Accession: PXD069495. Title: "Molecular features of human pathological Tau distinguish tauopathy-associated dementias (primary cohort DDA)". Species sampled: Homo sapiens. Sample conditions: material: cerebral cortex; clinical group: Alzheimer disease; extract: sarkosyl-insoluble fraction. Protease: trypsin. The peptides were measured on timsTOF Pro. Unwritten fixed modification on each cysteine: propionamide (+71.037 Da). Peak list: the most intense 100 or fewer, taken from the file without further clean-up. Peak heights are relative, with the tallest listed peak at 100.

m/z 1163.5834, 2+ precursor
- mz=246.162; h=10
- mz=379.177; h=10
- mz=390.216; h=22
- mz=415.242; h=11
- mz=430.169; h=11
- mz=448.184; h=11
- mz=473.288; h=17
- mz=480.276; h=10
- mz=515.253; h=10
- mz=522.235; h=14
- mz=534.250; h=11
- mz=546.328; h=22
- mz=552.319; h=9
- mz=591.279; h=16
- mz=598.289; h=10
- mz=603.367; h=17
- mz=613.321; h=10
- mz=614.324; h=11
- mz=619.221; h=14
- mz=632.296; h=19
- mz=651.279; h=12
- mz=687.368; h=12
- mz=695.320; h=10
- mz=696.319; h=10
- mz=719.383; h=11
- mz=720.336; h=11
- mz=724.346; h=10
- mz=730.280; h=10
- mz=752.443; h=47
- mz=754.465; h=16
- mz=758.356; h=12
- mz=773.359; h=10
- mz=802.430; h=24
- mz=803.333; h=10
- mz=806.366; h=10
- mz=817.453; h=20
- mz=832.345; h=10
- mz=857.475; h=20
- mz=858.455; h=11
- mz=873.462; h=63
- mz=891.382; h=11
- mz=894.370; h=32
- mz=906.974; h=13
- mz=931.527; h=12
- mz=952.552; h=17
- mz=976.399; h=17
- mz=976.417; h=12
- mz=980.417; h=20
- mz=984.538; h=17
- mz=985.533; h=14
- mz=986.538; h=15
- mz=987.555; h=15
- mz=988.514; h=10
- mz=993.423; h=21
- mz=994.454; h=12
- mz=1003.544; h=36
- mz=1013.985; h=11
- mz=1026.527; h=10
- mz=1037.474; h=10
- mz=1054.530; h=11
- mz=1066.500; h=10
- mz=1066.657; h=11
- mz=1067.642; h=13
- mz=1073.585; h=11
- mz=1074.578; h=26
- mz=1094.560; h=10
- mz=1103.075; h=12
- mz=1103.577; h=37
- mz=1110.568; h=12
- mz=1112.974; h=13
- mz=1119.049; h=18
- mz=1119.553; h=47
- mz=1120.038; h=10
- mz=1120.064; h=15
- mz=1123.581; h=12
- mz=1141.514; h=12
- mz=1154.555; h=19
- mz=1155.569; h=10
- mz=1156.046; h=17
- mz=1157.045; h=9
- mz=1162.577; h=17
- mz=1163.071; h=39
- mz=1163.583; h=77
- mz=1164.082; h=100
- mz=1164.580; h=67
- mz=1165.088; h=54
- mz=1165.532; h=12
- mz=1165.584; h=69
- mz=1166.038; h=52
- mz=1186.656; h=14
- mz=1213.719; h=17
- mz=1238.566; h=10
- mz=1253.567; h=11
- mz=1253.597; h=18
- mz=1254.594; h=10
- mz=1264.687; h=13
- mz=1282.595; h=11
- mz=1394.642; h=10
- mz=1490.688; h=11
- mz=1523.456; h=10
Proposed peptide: GMYGIENEVFLSLP(ox)CILNAR - 40%
Fragment assignments:
mz,ion
473.288,y4
522.235,b5
651.279,b6
873.462,y7
894.370,b8
976.417,b9-NH3
986.538,y8
993.423,b9
1073.585,y9
1154.555,parent-H2O++
1163.583,parent++
1164.082,parent++ M+1
1164.580,parent++ M+2
1165.088,parent++ M+3
1186.656,y10
1253.597,b11
1254.594,b11 M+1